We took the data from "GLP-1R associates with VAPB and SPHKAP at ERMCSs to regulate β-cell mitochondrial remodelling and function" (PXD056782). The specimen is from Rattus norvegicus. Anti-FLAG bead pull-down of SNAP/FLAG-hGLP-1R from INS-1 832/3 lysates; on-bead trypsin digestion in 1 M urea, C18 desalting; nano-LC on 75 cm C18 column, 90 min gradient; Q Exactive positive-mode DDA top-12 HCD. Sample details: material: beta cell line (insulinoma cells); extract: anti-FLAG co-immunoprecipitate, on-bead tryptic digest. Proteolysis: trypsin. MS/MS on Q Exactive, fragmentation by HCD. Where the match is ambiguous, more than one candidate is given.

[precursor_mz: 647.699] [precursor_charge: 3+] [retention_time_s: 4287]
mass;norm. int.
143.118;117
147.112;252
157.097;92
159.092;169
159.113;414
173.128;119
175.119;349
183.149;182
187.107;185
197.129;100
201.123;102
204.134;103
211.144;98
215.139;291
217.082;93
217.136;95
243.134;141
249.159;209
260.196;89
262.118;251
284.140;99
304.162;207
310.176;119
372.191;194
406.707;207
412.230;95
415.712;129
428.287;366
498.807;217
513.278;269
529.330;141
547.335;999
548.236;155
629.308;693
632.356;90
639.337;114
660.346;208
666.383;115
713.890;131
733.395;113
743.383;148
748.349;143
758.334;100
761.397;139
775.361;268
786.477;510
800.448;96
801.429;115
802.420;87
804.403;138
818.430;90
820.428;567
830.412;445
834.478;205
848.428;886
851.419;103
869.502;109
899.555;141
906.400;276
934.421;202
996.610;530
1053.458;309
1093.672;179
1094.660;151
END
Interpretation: RSPATFTSPPIGTVTPALK - 0.99
Modifications: none | Formula: C88H145N23O26 | Monoisotopic mass: 1940.0731 Da | Bonds covered: 12 of 18 | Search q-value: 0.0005 | Source protein: Polymerase delta-interacting protein 3 (Poldip3, A6HT84) | Protein positions: 126-144 | Precursor neutral mass: 1940.075 Da
Peak assignments:
547.335 → y11^2
848.428 → b8
820.428 → a8
996.610 → y10
786.477 → y8
830.412 → b8-H2O
428.287 → y4
513.278 → b5
147.112 → y1
498.807 → y10^2
660.346 → b6
372.191 → b7-H2O^2
183.149 → int(PI-CO)
1093.672 → y11
743.383 → b7-H2O
899.555 → y9
529.330 → y5
761.397 → b7
415.712 → b8-H2O^2
173.128 → int(TV-CO)
733.395 → a7
201.123 → int(TV)
211.144 → int(PI)
412.230 → b4
632.356 → a6
260.196 → y2